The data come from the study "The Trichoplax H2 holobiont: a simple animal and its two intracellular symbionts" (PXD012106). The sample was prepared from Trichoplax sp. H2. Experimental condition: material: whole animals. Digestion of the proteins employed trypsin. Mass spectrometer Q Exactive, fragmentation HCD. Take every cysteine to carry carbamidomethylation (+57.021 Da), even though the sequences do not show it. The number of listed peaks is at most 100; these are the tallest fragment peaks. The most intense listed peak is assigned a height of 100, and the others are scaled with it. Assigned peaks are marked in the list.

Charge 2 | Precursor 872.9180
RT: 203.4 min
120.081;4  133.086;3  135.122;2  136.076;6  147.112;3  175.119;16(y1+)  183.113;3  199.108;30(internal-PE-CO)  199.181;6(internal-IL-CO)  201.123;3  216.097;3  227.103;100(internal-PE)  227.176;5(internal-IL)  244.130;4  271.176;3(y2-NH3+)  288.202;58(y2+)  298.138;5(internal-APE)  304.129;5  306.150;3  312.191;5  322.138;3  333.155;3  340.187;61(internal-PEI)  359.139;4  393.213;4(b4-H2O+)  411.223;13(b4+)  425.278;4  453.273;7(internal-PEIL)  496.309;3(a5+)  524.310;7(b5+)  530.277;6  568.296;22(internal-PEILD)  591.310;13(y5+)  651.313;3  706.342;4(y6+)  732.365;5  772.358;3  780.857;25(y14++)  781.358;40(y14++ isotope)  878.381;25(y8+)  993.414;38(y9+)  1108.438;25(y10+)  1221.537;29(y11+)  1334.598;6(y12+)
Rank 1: LAPEILDN(deam)GDDTSDIR (0.99)
Modified residues: deamidation on N8 | Elemental formula: C72H117N19O31 | Mass error: +3.0 ppm | Bonds covered: 10 of 15 | From protein: Calponin-homology (CH) domain-containing protein (TRIADDRAFT_62084, B3SCS9) | Protein positions: 2790-2805 | Stretches of unproven order: L1-A2, P3-E4, G9-D10, T12-D14